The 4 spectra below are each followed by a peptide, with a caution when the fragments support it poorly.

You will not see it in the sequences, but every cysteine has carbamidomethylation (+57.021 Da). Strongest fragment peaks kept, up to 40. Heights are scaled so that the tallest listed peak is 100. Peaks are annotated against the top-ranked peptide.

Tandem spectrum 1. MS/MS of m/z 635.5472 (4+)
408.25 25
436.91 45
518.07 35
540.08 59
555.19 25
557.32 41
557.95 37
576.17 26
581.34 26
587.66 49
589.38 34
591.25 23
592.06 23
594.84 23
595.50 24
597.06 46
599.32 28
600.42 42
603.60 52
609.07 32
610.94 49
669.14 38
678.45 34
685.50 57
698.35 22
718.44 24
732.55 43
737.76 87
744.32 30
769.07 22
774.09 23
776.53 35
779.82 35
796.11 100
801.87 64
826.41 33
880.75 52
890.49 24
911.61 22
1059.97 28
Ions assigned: no assignments
ID: no reliable match

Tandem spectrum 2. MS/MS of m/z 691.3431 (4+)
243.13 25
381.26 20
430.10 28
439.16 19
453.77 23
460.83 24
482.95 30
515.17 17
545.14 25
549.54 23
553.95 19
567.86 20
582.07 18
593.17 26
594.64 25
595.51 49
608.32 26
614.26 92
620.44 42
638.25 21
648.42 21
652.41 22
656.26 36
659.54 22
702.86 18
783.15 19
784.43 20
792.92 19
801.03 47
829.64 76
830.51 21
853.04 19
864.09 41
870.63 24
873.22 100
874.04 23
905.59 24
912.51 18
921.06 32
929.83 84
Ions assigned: 873.22 = y16++, 929.83 = y17++, 829.64 = y15++, 801.03 = y14++, 620.44 = y17+++, 905.59 = b8, 792.92 = b15++, 582.07 = b11++
ID: KDLYANTVLSGGTTM[+31.9898]YPGIADRMQK
Certainty: very weak, 20%
Alternative assignments: KDLYANTVLSGGTTM[+31.9898]YPGLADRMQK (very weak, 20%)

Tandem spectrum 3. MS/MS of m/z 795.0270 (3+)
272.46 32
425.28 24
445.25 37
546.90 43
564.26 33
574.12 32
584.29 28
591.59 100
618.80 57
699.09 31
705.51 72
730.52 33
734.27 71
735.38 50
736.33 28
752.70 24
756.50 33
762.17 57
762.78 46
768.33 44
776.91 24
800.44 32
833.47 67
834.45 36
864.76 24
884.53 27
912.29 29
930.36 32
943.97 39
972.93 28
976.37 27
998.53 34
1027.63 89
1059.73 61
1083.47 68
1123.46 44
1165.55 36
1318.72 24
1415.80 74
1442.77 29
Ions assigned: 734.27 = y7, 1083.47 = y10, 833.47 = y8, 1059.73 = y20++, 1123.46 = y21++, 834.45 = y8 13C, 756.50 = y14++, 912.29 = b9-NH3, 972.93 = y18-NH3++ or y18-H2O++, 584.29 = b11-H2O++, 976.37 = b18++
ID: HQGVM[+31.9898]VGMGQKDSYVGDEAQSK
Certainty: very weak, 25%
Alternative assignments: HQGVMVGM[+31.9898]GQKDSYVGDEAQSK (very weak, 10%)

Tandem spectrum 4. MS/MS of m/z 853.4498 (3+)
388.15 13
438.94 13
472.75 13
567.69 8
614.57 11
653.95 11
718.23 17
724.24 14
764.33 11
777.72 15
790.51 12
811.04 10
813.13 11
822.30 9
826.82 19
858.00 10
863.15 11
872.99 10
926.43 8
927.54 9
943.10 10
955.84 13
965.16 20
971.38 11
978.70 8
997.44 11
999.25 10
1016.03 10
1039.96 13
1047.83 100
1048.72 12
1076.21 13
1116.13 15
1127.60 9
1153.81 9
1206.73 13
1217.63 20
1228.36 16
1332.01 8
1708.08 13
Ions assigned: 1047.83 = y18++, 1217.63 = y10, 1228.36 = b11, 777.72 = y20+++, 1116.13 = y19++, 388.15 = y3, 955.84 = y16++, 1206.73 = b21++, 764.33 = y13-H2O++, 614.57 = y5 or b11++, 971.38 = y8-H2O, 999.25 = y17++, 1127.60 = b10, 926.43 = b8
ID: [+27.9949]-SIVHPSYNSNTLNNDIM[+15.9949]LIKLK
Certainty: moderate, 65%
Alternative assignments: S[+27.9949]IVHPSYNSNTLNNDIM[+15.9949]LIKLK (very weak, 20%)

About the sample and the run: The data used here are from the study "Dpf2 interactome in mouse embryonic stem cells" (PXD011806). The sample under study is from Mus musculus. The study asks which proteins interact with Dpf2, a subunit of the BAF chromatin remodelling complex, in mouse embryonic stem cells. Formaldehyde cross-linked FLAG-tagged Dpf2 was affinity purified and compared with a tagged beta-galactosidase control, with three replicate purifications each. Formaldehyde cross-linking, high-salt lysis, FLAG affinity purification, 3xFLAG peptide elution, SDS-PAGE with whole lanes cut into 7-24 bands, in-gel trypsin digestion. Proteins were subjected to digestion with trypsin. For these measurements the instrument was LTQ Orbitrap Velos and fragmentation was done by CID. MS2 resolution: low (0.5 m/z tolerance).